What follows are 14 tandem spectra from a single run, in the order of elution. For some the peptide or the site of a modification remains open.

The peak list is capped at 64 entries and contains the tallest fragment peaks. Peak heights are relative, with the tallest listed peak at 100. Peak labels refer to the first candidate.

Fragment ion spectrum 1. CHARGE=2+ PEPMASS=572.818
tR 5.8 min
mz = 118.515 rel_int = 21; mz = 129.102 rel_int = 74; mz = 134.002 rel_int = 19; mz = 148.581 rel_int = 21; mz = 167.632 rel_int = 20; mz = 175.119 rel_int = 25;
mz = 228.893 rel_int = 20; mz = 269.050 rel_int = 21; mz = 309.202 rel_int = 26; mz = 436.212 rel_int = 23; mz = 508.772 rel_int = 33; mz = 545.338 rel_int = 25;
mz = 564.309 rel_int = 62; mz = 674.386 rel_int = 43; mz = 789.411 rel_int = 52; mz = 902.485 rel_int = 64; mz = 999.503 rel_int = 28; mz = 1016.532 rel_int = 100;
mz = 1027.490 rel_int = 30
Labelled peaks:
175.119 y1
508.772 y8++
545.338 y4
564.309 p-NH3++
674.386 y5
789.411 y6
902.485 y7
999.503 y8-NH3
1016.532 y8
Rank 1: KNLDELKER - confident, 99%
Chemical formula: C48H85N15O17 | Protein: YtxH domain-containing protein (CPZ25_000155, A0A4P9C3B5) | Protein positions: 2-10 | Neutral mass: 1143.621 Da

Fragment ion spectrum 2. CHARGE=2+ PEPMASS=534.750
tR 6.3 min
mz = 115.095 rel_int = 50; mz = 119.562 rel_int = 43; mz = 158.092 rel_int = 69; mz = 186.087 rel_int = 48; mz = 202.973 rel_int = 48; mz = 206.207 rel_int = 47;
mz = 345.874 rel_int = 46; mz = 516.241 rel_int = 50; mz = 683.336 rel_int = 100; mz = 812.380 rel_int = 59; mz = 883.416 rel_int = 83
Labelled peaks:
158.092 a2
186.087 b2
683.336 y7
812.380 y8
883.416 y9
Rank 1: NAAESGGSFTK - probable, 90%
Chemical formula: C44H69N13O18 | Protein: Knotted carbamoyltransferase YgeW (ygeW, A0A2A5TGF1) | Protein positions: 244-254 | Neutral mass: 1067.485 Da

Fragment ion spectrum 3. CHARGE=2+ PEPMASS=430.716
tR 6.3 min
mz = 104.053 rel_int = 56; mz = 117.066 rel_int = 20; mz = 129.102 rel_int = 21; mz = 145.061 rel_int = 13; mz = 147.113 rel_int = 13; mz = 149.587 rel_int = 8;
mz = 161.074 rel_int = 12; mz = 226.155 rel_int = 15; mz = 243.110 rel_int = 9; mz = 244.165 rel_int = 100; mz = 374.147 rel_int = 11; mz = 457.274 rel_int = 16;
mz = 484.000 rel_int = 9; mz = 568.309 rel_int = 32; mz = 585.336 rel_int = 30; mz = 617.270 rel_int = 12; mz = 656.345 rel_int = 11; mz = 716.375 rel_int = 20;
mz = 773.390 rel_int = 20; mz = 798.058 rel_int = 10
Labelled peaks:
104.053 Imm-M
117.066 a2
129.102 y1-H2O
145.061 b2
147.113 y1
226.155 y2-H2O
243.110 int. QN
244.165 y2
374.147 int. MQN
457.274 y4
568.309 y5-NH3
585.336 y5
617.270 b6
716.375 y6
773.390 y7
Rank 1: SGMQNVPK - confident, 99%
Chemical formula: C35H61N11O12S | Protein: Dihydroxy-acid dehydratase (ilvD, A0A4P9C8D8) | Protein positions: 8-15 | Neutral mass: 859.417 Da

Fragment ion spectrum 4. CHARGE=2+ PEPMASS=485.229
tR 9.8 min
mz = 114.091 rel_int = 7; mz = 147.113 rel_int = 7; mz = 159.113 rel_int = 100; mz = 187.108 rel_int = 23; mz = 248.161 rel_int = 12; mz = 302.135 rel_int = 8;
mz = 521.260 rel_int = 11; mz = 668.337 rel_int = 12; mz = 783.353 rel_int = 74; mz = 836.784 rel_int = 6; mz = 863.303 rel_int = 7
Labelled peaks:
147.113 y1
159.113 a2
187.108 b2
248.161 y2
302.135 b3
521.260 y5
783.353 y7
Rank 1: SVDFSGETK - confident, 99%
Chemical formula: C41H64N10O17 | Protein: FAD-binding protein (CPZ25_013410, A0A4P9CC13) | Protein positions: 88-96 | Neutral mass: 968.443 Da

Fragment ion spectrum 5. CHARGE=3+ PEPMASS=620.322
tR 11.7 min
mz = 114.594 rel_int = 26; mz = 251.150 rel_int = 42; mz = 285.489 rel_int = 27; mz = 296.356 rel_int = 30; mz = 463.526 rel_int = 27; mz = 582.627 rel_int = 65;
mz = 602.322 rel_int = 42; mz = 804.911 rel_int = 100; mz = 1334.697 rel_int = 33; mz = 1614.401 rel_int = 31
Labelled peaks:
251.150 b2
582.627 y15+++
602.322 b11++
804.911 y14++
Rank 1: IHGGILNIRDNEDHQK - possible, 60% or another sequence or form - possible, 40%
Neutral mass: 1857.944 Da

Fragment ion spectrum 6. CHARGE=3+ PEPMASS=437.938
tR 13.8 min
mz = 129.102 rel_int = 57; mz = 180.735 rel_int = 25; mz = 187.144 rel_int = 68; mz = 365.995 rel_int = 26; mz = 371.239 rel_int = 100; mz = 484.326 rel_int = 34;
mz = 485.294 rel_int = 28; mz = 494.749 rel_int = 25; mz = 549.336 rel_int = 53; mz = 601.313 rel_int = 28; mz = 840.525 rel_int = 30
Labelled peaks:
187.144 a2
371.239 y3
484.326 y4
485.294 y8++
549.336 y9++
601.313 b5
840.525 y7
Rank 1: TLKEEVKIPVR - confident, 99%
Chemical formula: C59H106N16O17 | Protein: Pyruvate carboxylase (CPZ25_016565, A0A4V1GMD1) | Protein positions: 723-733 | Neutral mass: 1310.792 Da

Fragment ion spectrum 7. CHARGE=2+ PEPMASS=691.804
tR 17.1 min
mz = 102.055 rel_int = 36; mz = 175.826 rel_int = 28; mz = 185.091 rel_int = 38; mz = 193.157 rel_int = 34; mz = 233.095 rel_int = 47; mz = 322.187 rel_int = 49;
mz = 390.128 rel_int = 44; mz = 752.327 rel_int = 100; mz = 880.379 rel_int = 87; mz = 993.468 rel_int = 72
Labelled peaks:
102.055 a1
233.095 a2
322.187 y2
390.128 b3
752.327 y6
880.379 y7
993.468 y8
Rank 1: EMELQNNSDFR - probable, 90%
Chemical formula: C56H87N17O22S | Protein: UvrD-like helicase C-terminal domain-containing protein (CPZ25_017090, A0A4P9CBG1) | Protein positions: 604-614 | Neutral mass: 1381.593 Da

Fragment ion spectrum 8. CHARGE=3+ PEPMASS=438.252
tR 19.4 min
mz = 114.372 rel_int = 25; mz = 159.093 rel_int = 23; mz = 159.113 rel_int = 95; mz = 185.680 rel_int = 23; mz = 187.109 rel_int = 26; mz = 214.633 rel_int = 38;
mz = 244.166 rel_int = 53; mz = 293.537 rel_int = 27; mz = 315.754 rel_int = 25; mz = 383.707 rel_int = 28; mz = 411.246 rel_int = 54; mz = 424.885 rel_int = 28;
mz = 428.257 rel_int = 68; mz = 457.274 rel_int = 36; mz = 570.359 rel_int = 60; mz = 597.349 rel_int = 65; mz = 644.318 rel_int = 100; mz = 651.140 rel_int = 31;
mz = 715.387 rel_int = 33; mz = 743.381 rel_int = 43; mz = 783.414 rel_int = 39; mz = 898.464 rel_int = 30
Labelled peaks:
244.166 y2
457.274 y5
570.359 y6
644.318 b6
715.387 a7
743.381 b7
Rank 1: RMEVGAVIAAAPK - probable, 90%
Chemical formula: C57H101N17O16S | Protein: Phosphoribosylformylglycinamidine synthase (CPZ25_008265, A0A4P9C7C1) | Protein positions: 418-430 | Neutral mass: 1311.734 Da

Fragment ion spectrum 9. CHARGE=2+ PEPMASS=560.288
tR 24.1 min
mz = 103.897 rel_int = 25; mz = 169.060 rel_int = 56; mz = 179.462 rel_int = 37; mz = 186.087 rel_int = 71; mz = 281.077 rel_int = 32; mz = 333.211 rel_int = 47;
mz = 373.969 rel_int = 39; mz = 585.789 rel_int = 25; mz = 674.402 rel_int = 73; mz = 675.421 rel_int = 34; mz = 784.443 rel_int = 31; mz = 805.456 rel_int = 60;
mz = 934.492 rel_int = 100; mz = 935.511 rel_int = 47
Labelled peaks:
169.060 b2-NH3
186.087 b2
333.211 y3
674.402 y6
805.456 y7
934.492 y8
Rank 1: GQEMDLLSVK - probable, 90%
Chemical formula: C47H82N12O17S | Protein: Transaldolase (CPZ25_010075, A0A4P9C852) | Protein positions: 323-332 | Neutral mass: 1118.561 Da

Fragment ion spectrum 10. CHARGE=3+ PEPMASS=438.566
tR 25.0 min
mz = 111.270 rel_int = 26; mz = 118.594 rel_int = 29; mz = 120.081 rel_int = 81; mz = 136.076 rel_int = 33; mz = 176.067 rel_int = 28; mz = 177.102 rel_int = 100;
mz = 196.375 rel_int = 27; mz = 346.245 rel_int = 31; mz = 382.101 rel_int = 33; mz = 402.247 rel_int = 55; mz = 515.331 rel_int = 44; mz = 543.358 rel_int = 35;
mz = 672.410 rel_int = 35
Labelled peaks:
120.081 Imm-F
136.076 Imm-Y
402.247 y3
515.331 y4
Rank 1: SKDFYSAILNR - possible, 60% or another sequence or form - possible, 40%
Neutral mass: 1312.676 Da

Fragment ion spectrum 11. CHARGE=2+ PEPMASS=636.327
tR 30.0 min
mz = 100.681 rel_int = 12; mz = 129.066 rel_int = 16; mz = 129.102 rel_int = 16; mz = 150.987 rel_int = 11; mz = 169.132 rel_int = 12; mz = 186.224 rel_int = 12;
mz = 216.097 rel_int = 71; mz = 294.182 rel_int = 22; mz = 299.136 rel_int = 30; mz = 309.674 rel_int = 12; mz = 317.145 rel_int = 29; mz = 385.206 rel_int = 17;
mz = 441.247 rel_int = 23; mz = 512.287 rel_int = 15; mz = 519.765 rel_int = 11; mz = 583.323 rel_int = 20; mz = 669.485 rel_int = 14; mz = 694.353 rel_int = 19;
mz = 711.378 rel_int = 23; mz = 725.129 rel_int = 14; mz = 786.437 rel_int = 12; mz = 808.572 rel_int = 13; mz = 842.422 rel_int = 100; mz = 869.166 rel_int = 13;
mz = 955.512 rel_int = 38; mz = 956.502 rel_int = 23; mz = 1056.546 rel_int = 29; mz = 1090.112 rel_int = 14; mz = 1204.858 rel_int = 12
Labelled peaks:
129.102 y1-H2O
216.097 b2
294.182 y2
299.136 b3-H2O
317.145 b3
441.247 y3
512.287 y4
519.765 y9-H2O++
583.323 y5
694.353 y6-NH3
711.378 y6
842.422 y7
955.512 y8
1056.546 y9
Rank 1: TNTIMQAAFFK - confident, 99%
Chemical formula: C58H90N14O16S | Protein: Pyruvate:ferredoxin oxidoreductase (nifJ, A0A4P9C5U9) | Protein positions: 557-567 | Neutral mass: 1270.639 Da

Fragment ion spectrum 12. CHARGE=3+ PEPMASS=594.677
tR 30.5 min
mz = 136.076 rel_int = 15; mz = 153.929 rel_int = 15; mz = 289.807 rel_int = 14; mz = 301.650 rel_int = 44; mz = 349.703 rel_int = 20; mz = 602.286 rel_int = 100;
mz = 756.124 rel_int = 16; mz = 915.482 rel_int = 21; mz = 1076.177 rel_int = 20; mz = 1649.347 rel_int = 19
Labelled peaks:
301.650 y5++
602.286 y5
Rank 1: KIDAIITLAQLPENSR - possible, 60% or another sequence or form - possible, 40%
Neutral mass: 1781.009 Da

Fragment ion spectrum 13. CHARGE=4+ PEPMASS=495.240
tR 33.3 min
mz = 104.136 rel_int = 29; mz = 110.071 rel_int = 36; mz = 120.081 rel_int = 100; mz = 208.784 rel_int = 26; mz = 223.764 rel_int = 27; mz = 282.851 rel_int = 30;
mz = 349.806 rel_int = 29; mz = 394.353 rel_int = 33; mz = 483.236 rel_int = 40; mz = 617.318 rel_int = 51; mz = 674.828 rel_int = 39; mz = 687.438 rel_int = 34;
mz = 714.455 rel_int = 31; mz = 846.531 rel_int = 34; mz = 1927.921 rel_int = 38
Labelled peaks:
110.071 Imm-H
120.081 Imm-F
483.236 b4
617.318 y9++
674.828 y10++
Rank 1: HTPFFDGYRPQFYFR - possible, 60% or another sequence or form - possible, 40%
Neutral mass: 1976.931 Da

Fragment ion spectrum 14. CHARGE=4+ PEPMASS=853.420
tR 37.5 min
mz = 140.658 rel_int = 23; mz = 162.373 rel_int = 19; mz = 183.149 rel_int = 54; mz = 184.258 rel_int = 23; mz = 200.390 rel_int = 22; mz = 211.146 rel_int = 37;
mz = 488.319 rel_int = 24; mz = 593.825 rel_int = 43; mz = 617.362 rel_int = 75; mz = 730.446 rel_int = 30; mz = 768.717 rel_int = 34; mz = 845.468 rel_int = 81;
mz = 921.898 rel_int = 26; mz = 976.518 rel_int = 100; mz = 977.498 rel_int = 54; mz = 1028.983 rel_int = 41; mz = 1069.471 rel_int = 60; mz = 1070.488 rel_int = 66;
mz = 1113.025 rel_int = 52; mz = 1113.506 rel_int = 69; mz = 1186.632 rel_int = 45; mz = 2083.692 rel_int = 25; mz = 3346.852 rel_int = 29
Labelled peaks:
488.319 y4
593.825 y10++
617.362 y5
730.446 y6
845.468 y7
976.518 y8
1028.983 b20++
1069.471 b10
1113.025 b22++
1186.632 y10
Rank 1: ITGMTGHQENPGSGFDLKGEPAPIMDIETIVR - probable, 90%
Chemical formula: C147H236N40O49S2 | Protein: Indolepyruvate oxidoreductase subunit IorA (iorA, A0A4P9C6R8) | Protein positions: 443-474 | Neutral mass: 3409.651 Da

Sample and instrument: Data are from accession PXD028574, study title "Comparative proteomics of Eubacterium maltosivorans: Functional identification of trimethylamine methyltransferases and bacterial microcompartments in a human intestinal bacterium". The specimen is from Eubacterium maltosivorans. The sample: material: cells; medium: basal medium with 2.5 g/L peptone and 2.5 g/L yeast extract; time: late exponential phase. Proteins were cut into peptides with trypsin. Acquired on Orbitrap Exploris 480 with HCD.